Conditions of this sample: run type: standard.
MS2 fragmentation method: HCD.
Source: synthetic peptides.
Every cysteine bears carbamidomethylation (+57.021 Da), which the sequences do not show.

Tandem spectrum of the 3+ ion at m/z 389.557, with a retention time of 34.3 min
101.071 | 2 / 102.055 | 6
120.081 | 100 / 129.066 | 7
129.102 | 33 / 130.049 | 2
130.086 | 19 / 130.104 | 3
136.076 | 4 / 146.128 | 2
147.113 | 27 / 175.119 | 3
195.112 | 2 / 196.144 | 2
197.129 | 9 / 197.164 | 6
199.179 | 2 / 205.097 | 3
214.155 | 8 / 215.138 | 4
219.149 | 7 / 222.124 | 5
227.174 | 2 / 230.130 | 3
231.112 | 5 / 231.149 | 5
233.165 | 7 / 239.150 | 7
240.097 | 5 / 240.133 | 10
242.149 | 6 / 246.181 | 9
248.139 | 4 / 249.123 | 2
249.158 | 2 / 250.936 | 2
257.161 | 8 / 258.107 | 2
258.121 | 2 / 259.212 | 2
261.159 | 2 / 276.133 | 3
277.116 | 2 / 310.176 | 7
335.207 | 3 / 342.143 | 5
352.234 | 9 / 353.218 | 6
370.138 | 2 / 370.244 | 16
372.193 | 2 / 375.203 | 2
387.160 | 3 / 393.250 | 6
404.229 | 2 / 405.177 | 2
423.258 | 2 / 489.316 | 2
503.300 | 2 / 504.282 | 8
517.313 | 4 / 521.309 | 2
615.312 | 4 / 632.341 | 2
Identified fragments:
m/z 147.11: y(1) +K
m/z 246.18: y(2) +V
m/z 393.25: y(3) +F
m/z 197.13: y(3)^2+
m/z 521.31: y(4) +Q
m/z 261.16: y(4)^2+
m/z 257.16: b(2) +KQ
m/z 370.24: b(3) +I
m/z 517.31: b(4) +F
m/z 129.10: y(1)-H2O
m/z 130.09: y(1)-NH3
m/z 503.30: y(4)-H2O
m/z 504.28: y(4)-NH3
m/z 632.34: y(5)-H2O
m/z 239.15: b(2)-H2O
m/z 240.13: b(2)-NH3
m/z 120.08: b(2)-H2O^2+
m/z 352.23: b(3)-H2O
m/z 353.22: b(3)-NH3
m/z 489.32: a(4)
m/z 214.16: internal QI-CO
m/z 240.10: internal EQ-H2O
m/z 242.15: internal QI
m/z 248.14: internal QF-CO
m/z 249.12: internal FE-CO
m/z 258.11: internal EQ
m/z 276.13: internal QF
m/z 277.12: internal FE
m/z 375.20: internal QFV
m/z 405.18: internal FEQ
m/z 101.07: imm Q
m/z 102.06: imm E
m/z 130.10: y(1)-H2O isotope
Match: KQIFEQFVK, probability 0.99
Modified residues: none
Elemental formula: C56H87N13O14
Calculated monoisotopic mass: 1165.6495 Da
Share of listed intensity explained: 75%
Bond coverage: 7 of 8
Observed mass: 1165.649 Da
Residues the ladder does not order: K1-Q2